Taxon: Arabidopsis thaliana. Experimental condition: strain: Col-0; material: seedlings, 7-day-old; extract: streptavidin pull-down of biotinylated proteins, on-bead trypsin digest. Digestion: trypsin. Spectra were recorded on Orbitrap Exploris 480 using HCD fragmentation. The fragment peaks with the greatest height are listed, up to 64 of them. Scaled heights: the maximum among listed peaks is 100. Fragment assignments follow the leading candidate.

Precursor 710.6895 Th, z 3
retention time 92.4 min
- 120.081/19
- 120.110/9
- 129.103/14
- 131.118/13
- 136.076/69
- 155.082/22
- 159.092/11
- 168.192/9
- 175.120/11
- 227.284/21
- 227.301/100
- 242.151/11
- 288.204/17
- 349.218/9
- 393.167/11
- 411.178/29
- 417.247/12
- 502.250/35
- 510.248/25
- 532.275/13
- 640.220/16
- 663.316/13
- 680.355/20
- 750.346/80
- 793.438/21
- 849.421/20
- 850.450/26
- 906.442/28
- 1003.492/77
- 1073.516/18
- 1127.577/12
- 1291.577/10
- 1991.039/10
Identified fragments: y1 175.120; y2 288.204; y3 417.247; y4 532.275; y5 663.316; y6 750.346; y7 849.421; y8 906.442; y9 1003.492; y9++ 502.250; b3 411.178; b4 510.248; b6 680.355; b7 793.438; b10 1127.577; b3-H2O 393.167; int(PG) 155.082; imm. Y 136.076; imm. W 159.092
Peptide: SWHVLGLGYNPGVSMDEIR
Est. probability: 0.99
Chemical formula: C95H144N26O28S; Explained intensity: 65%; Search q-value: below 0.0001; Order not shown by the fragments: S1-H3, L5-G6, G8-N10